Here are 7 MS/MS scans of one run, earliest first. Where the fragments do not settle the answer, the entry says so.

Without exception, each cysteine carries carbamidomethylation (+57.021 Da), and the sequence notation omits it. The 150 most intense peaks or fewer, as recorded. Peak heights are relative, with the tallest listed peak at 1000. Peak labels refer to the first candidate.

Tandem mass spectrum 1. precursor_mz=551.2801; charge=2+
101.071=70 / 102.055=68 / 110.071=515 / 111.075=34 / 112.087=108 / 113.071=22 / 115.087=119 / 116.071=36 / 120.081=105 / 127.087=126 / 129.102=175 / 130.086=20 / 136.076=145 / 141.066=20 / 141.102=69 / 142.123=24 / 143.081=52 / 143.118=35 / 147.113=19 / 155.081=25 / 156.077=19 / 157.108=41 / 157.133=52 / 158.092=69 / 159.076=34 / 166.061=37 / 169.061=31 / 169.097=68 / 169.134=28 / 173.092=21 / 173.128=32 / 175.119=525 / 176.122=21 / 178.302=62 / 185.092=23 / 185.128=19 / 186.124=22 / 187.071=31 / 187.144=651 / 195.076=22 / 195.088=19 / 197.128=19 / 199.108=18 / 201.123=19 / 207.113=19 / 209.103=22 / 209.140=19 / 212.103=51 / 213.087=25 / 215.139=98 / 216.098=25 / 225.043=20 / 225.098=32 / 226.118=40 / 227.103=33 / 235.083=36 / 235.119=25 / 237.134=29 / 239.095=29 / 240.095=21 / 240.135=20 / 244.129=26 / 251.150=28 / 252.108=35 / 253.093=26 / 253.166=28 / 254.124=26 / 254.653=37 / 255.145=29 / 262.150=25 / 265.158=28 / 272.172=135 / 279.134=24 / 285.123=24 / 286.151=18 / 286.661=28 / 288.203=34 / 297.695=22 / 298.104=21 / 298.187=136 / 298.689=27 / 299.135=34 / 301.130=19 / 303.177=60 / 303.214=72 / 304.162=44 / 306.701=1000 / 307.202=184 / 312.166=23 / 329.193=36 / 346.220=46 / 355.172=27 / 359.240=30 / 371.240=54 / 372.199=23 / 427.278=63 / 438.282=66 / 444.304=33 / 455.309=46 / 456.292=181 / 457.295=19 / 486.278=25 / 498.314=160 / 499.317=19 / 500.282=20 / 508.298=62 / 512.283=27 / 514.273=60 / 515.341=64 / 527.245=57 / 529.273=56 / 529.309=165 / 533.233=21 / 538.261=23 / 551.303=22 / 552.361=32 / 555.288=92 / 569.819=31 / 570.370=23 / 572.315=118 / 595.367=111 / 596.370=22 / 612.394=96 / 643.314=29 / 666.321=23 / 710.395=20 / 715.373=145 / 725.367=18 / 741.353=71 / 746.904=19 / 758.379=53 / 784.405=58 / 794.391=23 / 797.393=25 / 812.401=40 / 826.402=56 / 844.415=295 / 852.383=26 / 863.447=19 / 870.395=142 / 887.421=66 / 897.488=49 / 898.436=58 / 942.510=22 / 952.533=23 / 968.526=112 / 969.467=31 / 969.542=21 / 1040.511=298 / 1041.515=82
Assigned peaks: 175.119 y1+, 346.220 y2+, 572.315 y4+, 286.661 y4++, 758.379 y6+, 887.421 y7+, 215.139 b2+, 157.108 y1-H2O+, 158.092 y1-NH3+, 329.193 y2-NH3+, 555.288 y4-NH3+, 741.353 y6-NH3+, 870.395 y7-NH3+, 197.128 b2-H2O+, 187.144 a2+, 527.245 int. EPEK[+43.0058], 102.055 E immonium, 112.087 R-NH3 immonium, 176.122 y1+ 13C
What it could be:
- TIEGEPEK[+43.0058]R 65%
- [+43.0058]-TIEGEPEKR 10%
- something else 25%
Observed mass: 1100.546 Da

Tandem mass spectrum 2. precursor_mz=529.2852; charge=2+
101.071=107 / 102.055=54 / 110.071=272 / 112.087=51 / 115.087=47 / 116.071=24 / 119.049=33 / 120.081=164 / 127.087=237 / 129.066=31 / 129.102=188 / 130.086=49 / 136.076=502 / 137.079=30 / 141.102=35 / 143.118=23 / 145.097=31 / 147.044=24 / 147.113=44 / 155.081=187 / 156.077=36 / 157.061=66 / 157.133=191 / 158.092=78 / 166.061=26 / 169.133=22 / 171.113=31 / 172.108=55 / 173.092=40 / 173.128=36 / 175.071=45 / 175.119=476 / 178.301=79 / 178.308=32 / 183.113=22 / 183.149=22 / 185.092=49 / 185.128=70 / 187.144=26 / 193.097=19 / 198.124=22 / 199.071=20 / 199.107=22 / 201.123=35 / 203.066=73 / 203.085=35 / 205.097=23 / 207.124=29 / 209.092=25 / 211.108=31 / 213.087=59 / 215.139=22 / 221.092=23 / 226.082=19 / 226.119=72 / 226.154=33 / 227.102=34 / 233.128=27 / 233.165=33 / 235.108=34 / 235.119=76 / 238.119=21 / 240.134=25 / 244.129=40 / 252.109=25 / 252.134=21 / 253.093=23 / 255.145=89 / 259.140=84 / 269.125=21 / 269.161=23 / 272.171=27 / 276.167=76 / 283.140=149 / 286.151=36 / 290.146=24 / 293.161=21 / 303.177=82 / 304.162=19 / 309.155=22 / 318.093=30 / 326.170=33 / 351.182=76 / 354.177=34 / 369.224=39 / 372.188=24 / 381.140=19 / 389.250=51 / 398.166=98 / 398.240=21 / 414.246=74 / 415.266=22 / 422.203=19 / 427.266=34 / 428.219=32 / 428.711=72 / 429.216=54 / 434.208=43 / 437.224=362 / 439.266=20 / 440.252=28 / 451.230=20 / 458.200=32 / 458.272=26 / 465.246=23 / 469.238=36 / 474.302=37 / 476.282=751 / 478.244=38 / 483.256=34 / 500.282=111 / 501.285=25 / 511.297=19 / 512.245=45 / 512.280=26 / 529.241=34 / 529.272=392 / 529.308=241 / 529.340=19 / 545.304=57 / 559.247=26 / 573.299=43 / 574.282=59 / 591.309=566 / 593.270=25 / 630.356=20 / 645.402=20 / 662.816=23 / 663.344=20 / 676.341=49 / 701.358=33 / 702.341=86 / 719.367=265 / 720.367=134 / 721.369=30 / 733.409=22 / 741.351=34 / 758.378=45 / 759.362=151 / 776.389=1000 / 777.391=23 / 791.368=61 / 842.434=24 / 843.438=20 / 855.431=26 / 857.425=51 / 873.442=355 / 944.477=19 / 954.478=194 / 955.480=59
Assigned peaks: 175.119 y1+, 276.167 y2+, 389.250 y3+, 476.282 y4+, 591.309 y5+, 719.367 y6+, 776.389 y7+, 873.442 y8+, 437.224 y8++, 944.477 y9+, 185.128 b2+, 158.092 y1-NH3+, 259.140 y2-NH3+, 458.272 y4-H2O+, 573.299 y5-H2O+, 574.282 y5-NH3+, 701.358 y6-H2O+, 702.341 y6-NH3+, 351.182 y6-H2O++, 758.378 y7-H2O+, 759.362 y7-NH3+, 855.431 y8-H2O+, 428.219 y8-H2O++, 428.711 y8-NH3++, 157.133 a2+, 127.087 int. PG-CO, 155.081 int. PG, 173.128 int. SI-CO, 175.071 int. N[+0.9840]S-CO, 183.113 int. SI-H2O, 187.144 int. IT-CO, 201.123 int. SI, 203.066 int. N[+0.9840]S, 215.139 int. IT, 226.119 int. APG, 283.140 int. PGQ, 354.177 int. APGQ, 398.166 int. PGQN[+0.9840], 101.071 Q immonium, 112.087 R-NH3 immonium, 429.216 y8-NH3++ 13C, 720.367 y6+ 13C, 721.369 y6+ 13C2, 777.391 y7+ 13C
What it could be:
- LAPGQN[+0.9840]SITR 99%
PTMs: deamidation on N6
Monoisotopic mass: 1056.5564 Da
Mass error: -0.5 ppm
Matched intensity: 55%
Cleavages seen: 9 of 9
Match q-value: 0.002
Species: Scylla paramamosain
Observed mass: 1056.556 Da
Order not shown by the fragments: none

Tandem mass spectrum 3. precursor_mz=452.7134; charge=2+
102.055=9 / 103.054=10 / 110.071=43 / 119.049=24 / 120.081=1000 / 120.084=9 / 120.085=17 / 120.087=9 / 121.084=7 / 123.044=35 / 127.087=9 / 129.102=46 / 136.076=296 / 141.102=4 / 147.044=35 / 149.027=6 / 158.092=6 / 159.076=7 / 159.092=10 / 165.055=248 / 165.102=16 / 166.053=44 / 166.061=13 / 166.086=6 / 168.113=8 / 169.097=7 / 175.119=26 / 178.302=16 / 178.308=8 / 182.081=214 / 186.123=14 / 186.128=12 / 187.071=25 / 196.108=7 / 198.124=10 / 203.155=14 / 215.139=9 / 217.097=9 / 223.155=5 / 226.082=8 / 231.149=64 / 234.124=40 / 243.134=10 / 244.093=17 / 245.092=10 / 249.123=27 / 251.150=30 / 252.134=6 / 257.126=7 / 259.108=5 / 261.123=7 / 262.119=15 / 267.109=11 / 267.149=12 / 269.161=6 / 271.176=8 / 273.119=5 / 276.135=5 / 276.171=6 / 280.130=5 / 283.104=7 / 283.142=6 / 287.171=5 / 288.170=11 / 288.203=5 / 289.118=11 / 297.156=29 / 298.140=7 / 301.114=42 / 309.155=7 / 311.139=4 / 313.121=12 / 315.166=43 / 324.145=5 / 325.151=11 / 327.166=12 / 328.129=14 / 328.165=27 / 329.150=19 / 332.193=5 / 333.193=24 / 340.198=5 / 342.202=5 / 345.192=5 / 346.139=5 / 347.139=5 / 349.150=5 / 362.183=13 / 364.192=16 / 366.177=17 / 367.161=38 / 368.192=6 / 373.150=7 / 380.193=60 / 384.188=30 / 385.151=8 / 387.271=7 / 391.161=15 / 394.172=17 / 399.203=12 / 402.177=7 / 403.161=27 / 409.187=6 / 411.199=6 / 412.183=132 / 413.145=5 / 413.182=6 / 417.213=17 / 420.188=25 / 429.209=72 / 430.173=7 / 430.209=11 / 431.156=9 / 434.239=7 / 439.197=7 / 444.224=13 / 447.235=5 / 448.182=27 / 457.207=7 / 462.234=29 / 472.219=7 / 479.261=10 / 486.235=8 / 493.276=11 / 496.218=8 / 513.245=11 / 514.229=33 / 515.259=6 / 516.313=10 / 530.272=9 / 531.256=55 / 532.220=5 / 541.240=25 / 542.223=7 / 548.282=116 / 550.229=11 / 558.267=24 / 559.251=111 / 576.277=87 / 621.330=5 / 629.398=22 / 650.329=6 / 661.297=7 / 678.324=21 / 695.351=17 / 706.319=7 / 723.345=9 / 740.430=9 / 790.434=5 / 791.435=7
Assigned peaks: 182.081 y1+, 329.150 y2+, 186.123 b2+, 315.166 b3+, 429.209 b4+, 576.277 b5+, 723.345 b6+, 311.139 y2-H2O+, 168.113 b2-H2O+, 169.097 b2-NH3+, 297.156 b3-H2O+, 298.140 b3-NH3+, 411.199 b4-H2O+, 412.183 b4-NH3+, 558.267 b5-H2O+, 559.251 b5-NH3+, 280.130 b5-NH3++, 706.319 b6-NH3+, 287.171 a3+, 548.282 a5+, 695.351 a6+, 159.076 int. GE-CO, 187.071 int. GE, 226.082 int. EN-H2O, 234.124 int. NF-CO, 244.093 int. EN, 262.119 int. NF, 283.104 int. GEN-H2O, 301.114 int. GEN, 373.150 int. ENF-H2O, 391.161 int. ENF, 409.187 int. NFF, 448.182 int. GENF, 102.055 E immonium, 120.081 F immonium, 136.076 Y immonium, 430.209 b4+ 13C
What it could be:
- KGENFFY 95%
PTMs: none
Monoisotopic mass: 903.4127 Da
Mass error: -0.5 ppm
Matched intensity: 58%
Cleavages seen: 5 of 6
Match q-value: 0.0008
Observed mass: 903.412 Da
Specificity: one end was not made by the enzyme
Order not shown by the fragments: K1-G2

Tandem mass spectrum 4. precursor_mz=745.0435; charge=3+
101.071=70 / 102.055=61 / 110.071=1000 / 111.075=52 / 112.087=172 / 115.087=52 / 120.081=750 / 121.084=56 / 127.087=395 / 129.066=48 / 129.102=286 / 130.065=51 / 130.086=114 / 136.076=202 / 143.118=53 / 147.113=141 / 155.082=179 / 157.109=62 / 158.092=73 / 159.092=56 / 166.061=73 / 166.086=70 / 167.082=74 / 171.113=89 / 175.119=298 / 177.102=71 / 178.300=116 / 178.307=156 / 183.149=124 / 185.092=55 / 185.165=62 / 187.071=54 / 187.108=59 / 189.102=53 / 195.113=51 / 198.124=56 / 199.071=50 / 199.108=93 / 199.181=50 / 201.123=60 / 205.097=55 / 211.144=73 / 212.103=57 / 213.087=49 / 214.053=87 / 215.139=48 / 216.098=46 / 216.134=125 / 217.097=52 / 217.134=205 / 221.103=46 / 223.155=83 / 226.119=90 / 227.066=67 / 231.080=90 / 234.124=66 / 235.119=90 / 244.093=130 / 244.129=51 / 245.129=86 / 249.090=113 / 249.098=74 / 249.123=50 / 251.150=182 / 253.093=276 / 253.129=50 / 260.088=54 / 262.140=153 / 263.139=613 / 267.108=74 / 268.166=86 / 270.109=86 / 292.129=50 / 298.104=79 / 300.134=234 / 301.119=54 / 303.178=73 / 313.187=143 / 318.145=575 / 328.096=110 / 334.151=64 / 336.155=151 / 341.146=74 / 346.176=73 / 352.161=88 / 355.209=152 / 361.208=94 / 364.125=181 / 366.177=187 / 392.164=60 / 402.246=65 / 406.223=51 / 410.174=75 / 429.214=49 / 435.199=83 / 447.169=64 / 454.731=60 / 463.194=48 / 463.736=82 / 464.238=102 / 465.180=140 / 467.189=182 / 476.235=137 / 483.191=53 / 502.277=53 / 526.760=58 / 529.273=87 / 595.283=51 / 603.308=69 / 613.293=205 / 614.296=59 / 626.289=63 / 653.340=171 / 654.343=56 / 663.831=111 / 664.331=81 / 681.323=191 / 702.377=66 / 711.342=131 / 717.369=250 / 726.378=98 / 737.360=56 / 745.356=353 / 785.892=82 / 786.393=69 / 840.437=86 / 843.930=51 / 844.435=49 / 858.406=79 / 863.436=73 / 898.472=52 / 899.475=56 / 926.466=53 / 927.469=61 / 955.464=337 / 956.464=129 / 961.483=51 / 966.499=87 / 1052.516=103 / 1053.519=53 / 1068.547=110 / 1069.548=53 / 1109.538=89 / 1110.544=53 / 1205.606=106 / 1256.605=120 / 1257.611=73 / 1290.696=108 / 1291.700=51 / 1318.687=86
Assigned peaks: 147.113 y1+, 262.140 y2+, 361.208 y3+, 476.235 y4+, 613.293 y5+, 726.378 y6+, 863.436 y7+, 843.930 y14++, 205.097 b2+, 1256.605 b11+, 129.102 y1-H2O+, 130.086 y1-NH3+, 244.129 y2-H2O+, 595.283 y5-H2O+, 177.102 a2+, 352.161 int. HDV, 366.177 int. DIH, 467.189 int. HDVD, 711.342 int. PIRNDD, 110.071 H immonium, 112.087 R-NH3 immonium, 120.081 F immonium, 111.075 H immonium 13C, 121.084 F immonium 13C, 614.296 y5+ 13C, 844.435 y14++ 13C, 1257.611 b11+ 13C
What it could be:
- FGPPFPIRNDDIHLHDVDK selected as M+1 90%
PTMs: none
Monoisotopic mass: 2231.1124 Da
Matched intensity: 26%
Cleavages seen: 10 of 18
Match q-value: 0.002
Observed mass: 2232.109 Da (M+1 peak)
Order not shown by the fragments: F1-G2, P3-F5, P6-D11

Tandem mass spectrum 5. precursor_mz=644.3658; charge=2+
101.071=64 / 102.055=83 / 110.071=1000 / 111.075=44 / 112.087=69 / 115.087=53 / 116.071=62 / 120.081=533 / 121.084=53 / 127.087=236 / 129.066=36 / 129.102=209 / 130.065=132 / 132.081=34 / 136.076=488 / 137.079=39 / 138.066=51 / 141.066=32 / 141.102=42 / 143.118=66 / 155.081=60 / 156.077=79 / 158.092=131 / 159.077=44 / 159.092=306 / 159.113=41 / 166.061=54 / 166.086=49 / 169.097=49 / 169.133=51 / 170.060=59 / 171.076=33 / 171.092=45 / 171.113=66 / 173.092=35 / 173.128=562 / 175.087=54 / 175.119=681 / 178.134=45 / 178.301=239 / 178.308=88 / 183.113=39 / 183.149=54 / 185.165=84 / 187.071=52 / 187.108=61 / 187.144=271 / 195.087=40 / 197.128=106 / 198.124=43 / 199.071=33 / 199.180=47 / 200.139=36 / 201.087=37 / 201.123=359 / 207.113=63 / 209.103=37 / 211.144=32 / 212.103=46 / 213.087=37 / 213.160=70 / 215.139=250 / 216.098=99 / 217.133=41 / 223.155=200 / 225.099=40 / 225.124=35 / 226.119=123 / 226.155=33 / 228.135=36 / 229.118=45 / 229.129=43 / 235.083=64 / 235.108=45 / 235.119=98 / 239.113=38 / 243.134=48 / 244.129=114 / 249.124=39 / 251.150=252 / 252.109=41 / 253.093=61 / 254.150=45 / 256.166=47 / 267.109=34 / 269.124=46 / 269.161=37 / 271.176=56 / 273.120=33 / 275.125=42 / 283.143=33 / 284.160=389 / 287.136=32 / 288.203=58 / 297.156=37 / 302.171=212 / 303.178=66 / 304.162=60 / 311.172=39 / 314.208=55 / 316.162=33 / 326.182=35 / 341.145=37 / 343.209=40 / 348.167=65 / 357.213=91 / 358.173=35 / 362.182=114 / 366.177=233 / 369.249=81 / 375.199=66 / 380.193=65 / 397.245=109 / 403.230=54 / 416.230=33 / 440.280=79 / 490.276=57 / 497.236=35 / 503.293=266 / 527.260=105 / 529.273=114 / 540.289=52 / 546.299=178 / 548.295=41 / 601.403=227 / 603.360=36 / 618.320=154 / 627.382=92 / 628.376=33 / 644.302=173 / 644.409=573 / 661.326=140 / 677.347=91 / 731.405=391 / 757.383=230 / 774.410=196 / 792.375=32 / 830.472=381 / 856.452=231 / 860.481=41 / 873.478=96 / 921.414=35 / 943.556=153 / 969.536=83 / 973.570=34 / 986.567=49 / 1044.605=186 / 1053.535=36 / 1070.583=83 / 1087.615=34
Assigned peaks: 175.119 y1+, 304.162 y2+, 375.199 y3+, 546.299 y4+, 661.326 y5+, 774.410 y6+, 873.478 y7+, 986.567 y8+, 1087.615 y9+, 201.123 b2+, 302.171 b3+, 158.092 y1-NH3+, 287.136 y2-NH3+, 358.173 y3-NH3+, 529.273 y4-NH3+, 757.383 y6-NH3+, 856.452 y7-NH3+, 969.536 y8-NH3+, 1070.583 y9-NH3+, 183.113 b2-H2O+, 284.160 b3-H2O+, 397.245 b4-H2O+, 173.128 a2+, 314.208 int. TLV, 102.055 E immonium, 112.087 R-NH3 immonium, 303.178 b3+ 13C
What it could be:
- SLTLVLDK[+43.0058]AER 90%
PTMs: carbamylation on K8
Monoisotopic mass: 1286.7194 Da
Mass error: -1.8 ppm
Matched intensity: 27%
Cleavages seen: 9 of 10
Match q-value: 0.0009
Species: Scylla paramamosain
Observed mass: 1286.717 Da
Order not shown by the fragments: S1-L2

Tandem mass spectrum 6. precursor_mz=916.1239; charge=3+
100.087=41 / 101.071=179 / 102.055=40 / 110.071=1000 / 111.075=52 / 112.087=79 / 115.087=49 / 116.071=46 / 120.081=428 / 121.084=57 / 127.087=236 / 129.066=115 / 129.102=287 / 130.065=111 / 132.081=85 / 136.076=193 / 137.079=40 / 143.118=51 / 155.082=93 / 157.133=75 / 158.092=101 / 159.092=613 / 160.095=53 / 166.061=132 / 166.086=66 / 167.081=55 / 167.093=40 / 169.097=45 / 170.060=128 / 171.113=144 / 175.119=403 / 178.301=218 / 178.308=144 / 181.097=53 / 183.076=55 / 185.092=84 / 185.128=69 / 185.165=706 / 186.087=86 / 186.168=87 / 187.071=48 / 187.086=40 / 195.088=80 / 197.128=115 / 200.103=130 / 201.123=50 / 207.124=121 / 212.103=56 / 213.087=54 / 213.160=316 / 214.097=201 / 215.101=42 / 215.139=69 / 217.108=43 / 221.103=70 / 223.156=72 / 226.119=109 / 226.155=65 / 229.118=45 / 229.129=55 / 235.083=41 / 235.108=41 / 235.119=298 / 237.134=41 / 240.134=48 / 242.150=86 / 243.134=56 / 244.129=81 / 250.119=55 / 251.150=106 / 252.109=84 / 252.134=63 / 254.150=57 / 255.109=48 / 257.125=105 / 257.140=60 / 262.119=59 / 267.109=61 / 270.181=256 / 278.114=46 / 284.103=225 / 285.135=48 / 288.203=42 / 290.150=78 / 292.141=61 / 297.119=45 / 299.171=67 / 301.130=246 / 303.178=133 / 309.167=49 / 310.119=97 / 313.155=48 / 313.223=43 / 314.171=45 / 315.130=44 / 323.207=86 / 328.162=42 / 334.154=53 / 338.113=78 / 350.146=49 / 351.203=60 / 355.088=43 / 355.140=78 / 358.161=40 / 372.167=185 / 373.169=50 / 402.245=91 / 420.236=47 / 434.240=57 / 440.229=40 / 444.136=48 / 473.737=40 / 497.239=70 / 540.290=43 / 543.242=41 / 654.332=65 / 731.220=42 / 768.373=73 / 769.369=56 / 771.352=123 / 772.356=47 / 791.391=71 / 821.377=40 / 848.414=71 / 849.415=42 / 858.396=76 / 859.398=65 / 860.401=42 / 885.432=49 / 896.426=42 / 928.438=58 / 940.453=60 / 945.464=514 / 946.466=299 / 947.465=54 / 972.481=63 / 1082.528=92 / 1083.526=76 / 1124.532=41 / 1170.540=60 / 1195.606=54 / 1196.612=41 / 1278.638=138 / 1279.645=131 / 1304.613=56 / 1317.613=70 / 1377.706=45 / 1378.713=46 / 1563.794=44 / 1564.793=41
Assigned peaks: 175.119 y1+, 290.150 y2+, 540.290 y4+, 654.332 y5+, 791.391 y6+, 848.414 y7+, 945.464 y8+, 1082.528 y9+, 1195.606 y10+, 301.130 b2+, 372.167 b3+, 158.092 y1-NH3+, 928.438 y8-NH3+, 1278.638 y11-CH4SO+, 1377.706 y12-CH4SO+, 1563.794 y13-CH4SO+, 284.103 b2-NH3+, 355.140 b3-NH3+, 292.141 int. HPG, 299.171 int. NAI, 314.171 int. AIE, 358.161 int. ELD, 543.242 int. PGHNH, 102.055 E immonium, 110.071 H immonium, 112.087 R-NH3 immonium, 120.081 F immonium, 159.092 W immonium, 111.075 H immonium 13C, 121.084 F immonium 13C, 160.095 W immonium 13C, 373.169 b3+ 13C, 849.415 y7+ 13C, 946.466 y8+ 13C, 947.465 y8+ 13C2, 1083.526 y9+ 13C, 1196.612 y10+ 13C, 1279.645 y11-CH4SO+ 13C, 1378.713 y12-CH4SO+ 13C, 1564.793 y13-CH4SO+ 13C
What it could be:
- WNAIELDKFWVM[+15.9949]LHPGHNHLDR selected as M+2 90%
PTMs: oxidation on M12
Monoisotopic mass: 2743.3442 Da
Matched intensity: 38%
Cleavages seen: 11 of 21
Species: Scylla paramamosain
Observed mass: 2745.350 Da (M+2 peak)
Order not shown by the fragments: W1-N2, I4-M12, H19-L20

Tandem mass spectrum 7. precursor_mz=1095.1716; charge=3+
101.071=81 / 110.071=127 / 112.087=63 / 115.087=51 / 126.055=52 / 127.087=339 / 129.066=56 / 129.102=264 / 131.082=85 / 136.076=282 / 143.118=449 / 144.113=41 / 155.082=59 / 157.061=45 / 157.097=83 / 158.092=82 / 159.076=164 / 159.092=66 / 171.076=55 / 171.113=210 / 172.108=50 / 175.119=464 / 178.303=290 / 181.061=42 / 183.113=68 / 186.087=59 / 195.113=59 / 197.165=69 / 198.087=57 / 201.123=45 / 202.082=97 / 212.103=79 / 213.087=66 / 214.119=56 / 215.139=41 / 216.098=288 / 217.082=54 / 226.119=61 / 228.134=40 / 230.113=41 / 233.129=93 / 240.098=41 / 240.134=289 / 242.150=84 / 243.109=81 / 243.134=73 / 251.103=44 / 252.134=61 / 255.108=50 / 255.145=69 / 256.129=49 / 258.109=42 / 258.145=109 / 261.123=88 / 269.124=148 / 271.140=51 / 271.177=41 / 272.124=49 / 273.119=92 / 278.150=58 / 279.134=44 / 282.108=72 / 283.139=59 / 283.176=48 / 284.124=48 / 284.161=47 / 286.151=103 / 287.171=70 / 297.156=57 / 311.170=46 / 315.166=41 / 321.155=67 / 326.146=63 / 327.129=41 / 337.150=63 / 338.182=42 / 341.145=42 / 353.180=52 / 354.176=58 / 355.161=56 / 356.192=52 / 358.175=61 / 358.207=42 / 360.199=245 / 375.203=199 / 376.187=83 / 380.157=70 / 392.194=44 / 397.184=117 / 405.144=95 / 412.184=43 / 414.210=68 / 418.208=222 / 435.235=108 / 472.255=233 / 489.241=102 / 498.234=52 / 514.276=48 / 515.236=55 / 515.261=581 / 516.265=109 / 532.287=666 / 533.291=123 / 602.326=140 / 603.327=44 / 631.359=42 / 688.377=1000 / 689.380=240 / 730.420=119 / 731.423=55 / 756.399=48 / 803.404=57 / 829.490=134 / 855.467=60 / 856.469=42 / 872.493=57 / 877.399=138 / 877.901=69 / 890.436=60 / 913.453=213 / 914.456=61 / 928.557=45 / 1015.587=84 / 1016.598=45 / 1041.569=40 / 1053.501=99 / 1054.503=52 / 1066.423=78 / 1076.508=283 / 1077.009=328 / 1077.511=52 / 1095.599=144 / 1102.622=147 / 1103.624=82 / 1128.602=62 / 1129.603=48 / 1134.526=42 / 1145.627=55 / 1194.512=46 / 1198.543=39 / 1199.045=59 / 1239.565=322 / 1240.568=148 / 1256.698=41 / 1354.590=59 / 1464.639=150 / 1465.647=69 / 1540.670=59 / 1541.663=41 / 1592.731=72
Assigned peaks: 175.119 y1+, 338.182 y2+, 435.235 y3+, 532.287 y4+, 631.359 y5+, 688.377 y6+, 803.404 y7+, 890.436 y8+, 1053.501 y9+, 1239.565 y11+, 1354.590 y12+, 1540.670 y13+, 877.399 y15++, 1076.508 y19++, 171.113 b2+, 258.145 b3+, 158.092 y1-NH3+, 321.155 y2-NH3+, 418.208 y3-NH3+, 514.276 y4-H2O+, 515.261 y4-NH3+, 240.134 b3-H2O+, 311.170 b4-H2O+, 1464.639 b29-NH3++, 143.118 a2+, 101.071 int. AG-CO, 129.066 int. AG, 129.102 int. GV-CO, 131.082 int. SA-CO, 157.097 int. GV, 159.076 int. SA, 183.113 int. IS-H2O, 195.113 int. PP, 198.087 int. SAG-H2O, 201.123 int. IS, 202.082 int. NS, 214.119 int. VN, 215.139 int. LE-CO, 216.098 int. SAG, 228.134 int. AGV, 233.129 int. PY-CO, 243.134 int. LE, 251.103 int. YS, 261.123 int. PY, 271.140 int. GVN, 272.124 int. DGV, 315.166 int. SAGV, 358.175 int. PPY, 515.236 int. GRWD, 112.087 R-NH3 immonium, 136.076 Y immonium, 159.092 W immonium, 516.265 y4-NH3+ 13C, 533.291 y4+ 13C, 689.380 y6+ 13C, 877.901 y15++ 13C, 1054.503 y9+ 13C, 1077.009 y19++ 13C, 1077.511 y19++ 13C2, 1240.568 y11+ 13C, 1541.663 y13+ 13C
What it could be:
- GISAGVNSSDENGVLEGRWDGEYSDGVPPYR selected as M+1 85%
- something else 15%
PTMs: none
Monoisotopic mass: 3281.4861 Da
Matched intensity: 57%
Cleavages seen: 16 of 30
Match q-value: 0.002
Species: Scylla paramamosain
Observed mass: 3282.493 Da (M+1 peak)
Order not shown by the fragments: G1-I2, A4-N12, G13-E16, G17-R18, G21-E22

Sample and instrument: Derived from Scylla paramamosain. Label-free proteomics of mud crab gills to study responses to low (5 ppt) and high (33 ppt) salinity compared with 25 ppt control, after 6 hours and 10 days of exposure. Three individuals per group were sampled. Protease for the digest: trypsin. Fragmentation by HCD; spectra measured on Orbitrap Fusion Lumos.